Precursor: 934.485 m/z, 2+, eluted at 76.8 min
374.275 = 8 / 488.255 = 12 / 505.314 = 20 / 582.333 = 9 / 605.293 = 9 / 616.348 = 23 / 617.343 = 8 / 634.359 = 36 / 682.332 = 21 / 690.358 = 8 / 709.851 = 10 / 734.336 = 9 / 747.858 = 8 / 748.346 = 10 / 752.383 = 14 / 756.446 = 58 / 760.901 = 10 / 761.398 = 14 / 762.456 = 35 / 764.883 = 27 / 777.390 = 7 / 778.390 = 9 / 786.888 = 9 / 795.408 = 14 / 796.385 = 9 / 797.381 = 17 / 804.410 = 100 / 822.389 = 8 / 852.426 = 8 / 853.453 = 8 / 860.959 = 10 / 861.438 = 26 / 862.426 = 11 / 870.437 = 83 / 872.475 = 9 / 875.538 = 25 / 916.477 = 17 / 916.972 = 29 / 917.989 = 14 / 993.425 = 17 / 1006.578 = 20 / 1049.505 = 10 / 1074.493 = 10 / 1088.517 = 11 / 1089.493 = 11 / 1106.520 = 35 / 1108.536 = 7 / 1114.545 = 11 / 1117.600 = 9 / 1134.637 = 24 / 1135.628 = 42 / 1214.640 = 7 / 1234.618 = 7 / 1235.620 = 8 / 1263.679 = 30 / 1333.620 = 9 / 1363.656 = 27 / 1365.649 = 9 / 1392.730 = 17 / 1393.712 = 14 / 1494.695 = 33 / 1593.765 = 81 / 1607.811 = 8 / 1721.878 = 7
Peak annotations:
374.275,y(3)
488.255,int KEMV
505.314,y(4)
605.293,b(5)
616.348,y(5)-H2O
634.359,y(5)
682.332,b(11)++
734.336,b(6)
747.858,b(12)++
752.383,y(12)-NH3++
760.901,y(12)++
761.398,y(12)++ iso1
762.456,y(6)
795.408,y(13)-H2O++
797.381,b(13)++
804.410,y(13)++
852.426,b(14)-H2O++
860.959,y(14)++
861.438,b(14)++
875.538,y(7)
993.425,b(8)
1006.578,y(8)
1088.517,b(9)-H2O
1089.493,b(9)-NH3
1106.520,b(9)
1117.600,y(9)-NH3
1134.637,y(9)
1234.618,b(10)
1235.620,b(10) iso1
1263.679,y(10)
1363.656,b(11)
1392.730,y(11)
1494.695,b(12)
1593.765,b(13)
1607.811,y(13)
1721.878,b(14)
Candidate: FLSQEEQMLKEMVKK (0.99)
Molecular formula: C82H138N20O25S2; Explained intensity: 62%; Observed mass: 1866.955 Da

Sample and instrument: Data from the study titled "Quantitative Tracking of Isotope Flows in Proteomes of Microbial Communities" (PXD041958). Conditions of this sample: organism: acid mine drainage microbial community; material: biofilm; time: time point 0; setting: laboratory bioreactor, 40 °C, aerobic. Proteins were proteolysed with trypsin. Which instrument and fragmentation? LTQ Orbitrap Velos and CID.